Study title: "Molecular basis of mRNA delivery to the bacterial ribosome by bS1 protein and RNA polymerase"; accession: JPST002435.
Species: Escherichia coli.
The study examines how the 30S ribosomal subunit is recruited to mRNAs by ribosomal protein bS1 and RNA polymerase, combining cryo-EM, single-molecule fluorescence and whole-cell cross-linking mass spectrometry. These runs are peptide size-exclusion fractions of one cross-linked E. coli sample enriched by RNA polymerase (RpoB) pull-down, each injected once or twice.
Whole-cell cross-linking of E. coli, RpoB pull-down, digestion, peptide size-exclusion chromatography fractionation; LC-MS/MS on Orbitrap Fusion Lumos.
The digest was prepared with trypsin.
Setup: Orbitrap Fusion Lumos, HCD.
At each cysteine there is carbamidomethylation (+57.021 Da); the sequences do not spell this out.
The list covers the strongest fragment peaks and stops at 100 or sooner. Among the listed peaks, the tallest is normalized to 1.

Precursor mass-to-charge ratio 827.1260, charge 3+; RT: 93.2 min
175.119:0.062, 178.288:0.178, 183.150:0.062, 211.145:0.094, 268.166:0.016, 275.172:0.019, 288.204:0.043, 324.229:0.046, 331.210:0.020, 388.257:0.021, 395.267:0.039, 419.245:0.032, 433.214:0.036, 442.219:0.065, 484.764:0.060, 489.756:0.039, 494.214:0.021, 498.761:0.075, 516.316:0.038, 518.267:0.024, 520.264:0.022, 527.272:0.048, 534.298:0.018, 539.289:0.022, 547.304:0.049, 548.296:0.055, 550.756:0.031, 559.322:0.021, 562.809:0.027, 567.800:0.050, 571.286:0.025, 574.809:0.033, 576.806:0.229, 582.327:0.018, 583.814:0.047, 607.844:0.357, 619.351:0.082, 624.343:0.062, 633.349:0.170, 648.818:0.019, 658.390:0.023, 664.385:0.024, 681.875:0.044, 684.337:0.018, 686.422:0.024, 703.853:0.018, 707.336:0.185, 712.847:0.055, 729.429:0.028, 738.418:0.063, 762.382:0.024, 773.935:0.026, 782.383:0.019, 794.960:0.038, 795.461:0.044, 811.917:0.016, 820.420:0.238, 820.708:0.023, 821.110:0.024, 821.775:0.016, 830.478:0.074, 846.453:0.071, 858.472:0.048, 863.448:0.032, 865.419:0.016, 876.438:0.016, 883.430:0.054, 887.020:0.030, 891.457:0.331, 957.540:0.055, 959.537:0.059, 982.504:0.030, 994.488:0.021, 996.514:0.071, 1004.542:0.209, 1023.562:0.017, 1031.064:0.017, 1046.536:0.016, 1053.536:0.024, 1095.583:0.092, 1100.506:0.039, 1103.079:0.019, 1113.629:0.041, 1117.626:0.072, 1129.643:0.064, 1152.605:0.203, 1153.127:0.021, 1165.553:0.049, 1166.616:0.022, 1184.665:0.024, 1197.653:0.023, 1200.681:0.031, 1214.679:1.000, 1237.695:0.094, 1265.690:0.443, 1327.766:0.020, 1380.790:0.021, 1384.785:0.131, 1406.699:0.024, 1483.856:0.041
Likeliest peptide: LEGRDPNTLVGLPLIALCQMLR
ID confidence: 0.99
Mods: only the fixed ones; Monoisotopic mass: 2478.3451 Da; Matched intensity: 75%; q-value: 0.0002; Species: Escherichia coli
Peak assignments: 1214.679 -> y10 | 1265.690 -> b12 | 607.844 -> y10 2+ | 891.457 -> y7 | 820.420 -> y6 | 576.806 -> b11 2+ | 1004.542 -> y8 | 1152.605 -> b11 | 707.336 -> y5 | 633.349 -> b12 2+ | 1384.785 -> y12 | 1237.695 -> a12 | 211.145 -> internal LP | 1095.583 -> b10 | 498.761 -> b9 2+ | 830.478 -> b16 2+ | 1117.626 -> y9 | 996.514 -> b9 | 442.219 -> b8 2+ | 738.418 -> b14 2+ | 175.119 -> y1 | 624.343 -> b12-H2O 2+ | 183.150 -> internal LP-CO | 548.296 -> b10 2+ | 883.430 -> b8 | 567.800 -> b11-H2O 2+ | 547.304 -> y4 | 324.229 -> internal LPL | 681.875 -> b13 2+ | 795.461 -> b15 2+ isotope | 288.204 -> y2 | 1483.856 -> y13 | 395.267 -> internal PLIA | 489.756 -> b9-H2O 2+ | 794.960 -> b15 2+ | 433.214 -> b8-H2O 2+ | 419.245 -> y3 | 887.020 -> b17 2+ | 571.286 -> b5 | 664.385 -> y11 2+ | 1197.653 -> y10-NH3 | 539.289 -> b10-H2O 2+ | 1153.127 -> b21 2+ | 559.322 -> y9 2+ | 1327.766 -> y11 | 782.383 -> b7 | 582.327 -> internal PNTLVG | 1031.064 -> b19 2+ | 268.166 -> internal GLP | 865.419 -> b8-H2O